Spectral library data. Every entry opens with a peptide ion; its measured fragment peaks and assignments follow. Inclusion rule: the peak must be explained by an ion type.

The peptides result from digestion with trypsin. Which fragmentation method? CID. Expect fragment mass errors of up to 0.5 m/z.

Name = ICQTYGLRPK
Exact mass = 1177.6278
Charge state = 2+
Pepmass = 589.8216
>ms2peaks
244.04/0.70 = y2|344.99/0.28 = b3|400.17/0.58 = y3|446.02/0.27 = b4|472.79/0.69 = y8-H2O++|481.90/0.66 = y8++|513.34/0.32 = y4|570.33/1.00 = y5|733.35/0.93 = y6|734.33/0.32 = y6 isotope|
761.38/0.29 = b7-H2O|834.32/0.60 = y7|835.27/0.31 = y7 isotope|935.33/0.91 = b8|936.31/0.46 = b8 isotope
Conf.: high